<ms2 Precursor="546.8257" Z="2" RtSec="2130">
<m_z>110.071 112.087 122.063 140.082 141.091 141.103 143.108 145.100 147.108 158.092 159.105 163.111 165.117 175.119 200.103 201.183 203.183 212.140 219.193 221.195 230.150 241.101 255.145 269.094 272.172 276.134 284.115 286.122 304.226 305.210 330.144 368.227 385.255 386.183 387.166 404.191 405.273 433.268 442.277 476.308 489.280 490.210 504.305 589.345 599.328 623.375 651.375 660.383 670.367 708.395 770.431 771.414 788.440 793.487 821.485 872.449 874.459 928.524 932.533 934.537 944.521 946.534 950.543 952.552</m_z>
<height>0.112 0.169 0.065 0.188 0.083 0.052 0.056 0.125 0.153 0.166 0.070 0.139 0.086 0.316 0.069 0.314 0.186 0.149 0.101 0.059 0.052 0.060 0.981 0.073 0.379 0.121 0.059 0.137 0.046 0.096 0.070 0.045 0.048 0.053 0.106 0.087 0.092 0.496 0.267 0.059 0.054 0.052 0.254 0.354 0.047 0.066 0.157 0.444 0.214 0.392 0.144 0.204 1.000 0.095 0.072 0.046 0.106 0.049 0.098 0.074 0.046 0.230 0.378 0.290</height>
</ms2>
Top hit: (+304.21)-QAFGLPR (confident, 99%)
Mods: an iTRAQ 8-plex tag on the N-terminus
Molecular formula: C43[13C]7H81N14[15N]O12
Monoisotopic mass: 1091.6394 Da
Error: -2.4 ppm
Explained intensity: 47%
Bond coverage: 6 of 6
Observed mass: 1091.637 Da
Order taken from the database: none
Explained peaks: imm(R-NH3) 112.087, y1-NH3 158.092, y1 175.119, y2-NH3 255.145, y2 272.172, int AFG 276.134, tag ion 305.210, y3-NH3 368.227, y3 385.255, a1 405.273, b1 433.268, y4 442.277, a2 476.308, b2 504.305, y5 589.345, a3 623.375, b3 651.375, y6 660.383, b4 708.395, a5 793.487, b5 821.485

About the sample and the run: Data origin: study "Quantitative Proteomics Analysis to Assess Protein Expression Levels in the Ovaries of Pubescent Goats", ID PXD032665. The biological source of the sample is Capra hircus. Conditions of this sample: strain: Anhui white goat; material: ovary; itraq mix: prepubertal and pubertal ovaries. Proteolysis: trypsin. Acquired on Q Exactive HF.